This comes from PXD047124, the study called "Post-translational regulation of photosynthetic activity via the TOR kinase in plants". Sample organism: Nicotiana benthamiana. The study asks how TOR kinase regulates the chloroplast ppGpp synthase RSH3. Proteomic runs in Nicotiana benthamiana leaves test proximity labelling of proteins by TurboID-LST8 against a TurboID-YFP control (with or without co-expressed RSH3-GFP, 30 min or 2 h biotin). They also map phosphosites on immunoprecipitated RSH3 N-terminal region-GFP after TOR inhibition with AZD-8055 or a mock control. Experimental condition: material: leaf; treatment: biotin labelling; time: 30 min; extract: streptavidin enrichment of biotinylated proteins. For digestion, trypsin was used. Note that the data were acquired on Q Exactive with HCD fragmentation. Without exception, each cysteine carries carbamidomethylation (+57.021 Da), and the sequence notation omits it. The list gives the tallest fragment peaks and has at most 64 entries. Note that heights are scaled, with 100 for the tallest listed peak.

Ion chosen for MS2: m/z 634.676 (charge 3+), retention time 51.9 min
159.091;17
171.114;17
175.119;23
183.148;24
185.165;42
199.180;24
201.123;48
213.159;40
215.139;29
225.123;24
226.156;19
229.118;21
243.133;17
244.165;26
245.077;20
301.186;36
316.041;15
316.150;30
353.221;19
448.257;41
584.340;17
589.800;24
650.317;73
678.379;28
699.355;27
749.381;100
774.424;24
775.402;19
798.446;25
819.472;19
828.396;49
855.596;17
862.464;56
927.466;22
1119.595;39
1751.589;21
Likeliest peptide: VLDELEEVLLVSDFGPK (confidence 99%)
Mods: none
Matched intensity: 63%
Residues the ladder does not order: V1-L2, D3-E6, S12-D13, P16-K17
Peak identities: 185.17 = a2, 201.12 = LD-CO internal, 213.16 = b2, 215.14 = EL-CO internal, 225.12 = EL-H2O internal, 226.16 = y2-H2O, 229.12 = LD internal, 243.13 = EL internal, 244.17 = y2, 245.08 = DE internal, 301.19 = y3, 448.26 = y4, 650.32 = y6, 699.36 = b6, 749.38 = y7, 828.40 = b7, 862.46 = y8, 927.47 = b8